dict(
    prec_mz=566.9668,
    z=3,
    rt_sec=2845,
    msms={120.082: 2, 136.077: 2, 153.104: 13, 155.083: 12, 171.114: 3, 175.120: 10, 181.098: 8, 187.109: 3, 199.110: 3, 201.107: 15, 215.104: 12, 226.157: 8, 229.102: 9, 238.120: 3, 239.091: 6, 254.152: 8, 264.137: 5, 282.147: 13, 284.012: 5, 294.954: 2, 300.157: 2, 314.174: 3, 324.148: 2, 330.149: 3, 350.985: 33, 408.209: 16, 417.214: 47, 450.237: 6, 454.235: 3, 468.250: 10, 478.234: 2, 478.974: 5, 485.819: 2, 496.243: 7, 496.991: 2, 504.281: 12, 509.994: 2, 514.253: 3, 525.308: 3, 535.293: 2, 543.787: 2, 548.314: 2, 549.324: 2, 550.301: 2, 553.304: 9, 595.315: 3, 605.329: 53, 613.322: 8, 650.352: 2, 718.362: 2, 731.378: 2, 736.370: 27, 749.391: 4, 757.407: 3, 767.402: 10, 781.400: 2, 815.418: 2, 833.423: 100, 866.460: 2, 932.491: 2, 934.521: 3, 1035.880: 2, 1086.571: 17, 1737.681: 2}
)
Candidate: VDVPTTPGVPMTSLER [99%]
Chemical formula: C73H123N19O25S | Theoretical neutral mass: 1697.8658 Da | Precursor error: +7.5 ppm | Matched intensity: 74% | Source protein: Semaphorin-6D (SEMA6D, Q8NFY4) | Observed mass: 1697.879 Da
Annotation: 155.083 int PG, 171.114 int PT-CO, 175.120 y1, 181.098 int PT-H2O, 187.109 a2, 199.110 int PT, 201.107 int PM-CO, 215.104 b2, 229.102 int PM, 254.152 int PGV, 282.147 int PTT-H2O, 300.157 int PTT, 314.174 b3, 330.149 int PMT, 408.209 y7-H2O^2, 417.214 y7^2, 454.235 int PTTPG, 504.281 y4, 543.787 y10^2, 553.304 int PTTPGV, 595.315 b6-H2O, 605.329 y5, 613.322 b6, 718.362 y6-H2O, 736.370 y6, 749.391 b8-H2O, 767.402 b8, 815.418 y7-H2O, 833.423 y7, 866.460 b9, 932.491 y8, 1086.571 y10

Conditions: Sample origin: Homo sapiens. Protease used: trypsin. Fragmentation technique: HCD.